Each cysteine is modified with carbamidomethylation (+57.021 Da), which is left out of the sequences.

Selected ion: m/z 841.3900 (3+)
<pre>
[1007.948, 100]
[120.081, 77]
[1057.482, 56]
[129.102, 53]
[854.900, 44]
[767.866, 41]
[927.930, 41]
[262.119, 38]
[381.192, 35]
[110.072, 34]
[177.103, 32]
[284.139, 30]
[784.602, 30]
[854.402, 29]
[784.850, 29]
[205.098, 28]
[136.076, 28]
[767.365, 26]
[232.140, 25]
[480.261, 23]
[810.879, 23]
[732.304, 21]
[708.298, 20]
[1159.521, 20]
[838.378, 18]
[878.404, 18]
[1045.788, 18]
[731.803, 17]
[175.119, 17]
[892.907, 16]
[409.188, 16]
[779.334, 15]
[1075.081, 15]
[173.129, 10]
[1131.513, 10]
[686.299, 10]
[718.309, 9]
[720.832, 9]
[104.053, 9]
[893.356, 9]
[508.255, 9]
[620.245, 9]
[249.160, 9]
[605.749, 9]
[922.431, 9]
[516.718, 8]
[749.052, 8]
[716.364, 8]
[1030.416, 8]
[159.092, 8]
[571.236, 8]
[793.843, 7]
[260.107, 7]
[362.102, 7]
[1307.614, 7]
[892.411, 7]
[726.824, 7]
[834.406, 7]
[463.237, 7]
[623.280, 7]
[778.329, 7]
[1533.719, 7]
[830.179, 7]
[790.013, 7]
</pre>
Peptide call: GFGFVCFSSPEEATKAVTEMN(deam)GR - fairly high, 90%
Monoisotopic mass: 2521.1254 Da
Error: +9.0 ppm
Observed mass: 2521.148 Da
Ions assigned: 1007.948 y18++, 120.081 imm(F), 1057.482 y19++, 854.900 y16++ 13C, 767.866 y14++ 13C, 927.930 y17++, 262.119 b3+, 381.192 a4+, 177.103 a2+, 854.402 y16++, 205.098 b2+, 767.365 y14++, 232.140 y2+, 480.261 a5+, 810.879 y15++, 708.298 y6+, 1159.521 y21++, 878.404 y8+, 175.119 y1+, 409.188 b4+, 104.053 imm(M), 508.255 b5+, 260.107 int(VC), 1307.614 y12+, 1533.719 y14+

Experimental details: Taxonomy: Homo sapiens. Experimental condition: strain: K562; material: cytoplasmic fraction; extract: total protein; method: nanoLC-MS/MS Q Exactive Plus, data-dependent. Cleavage enzyme: trypsin. Fragmentation = HCD.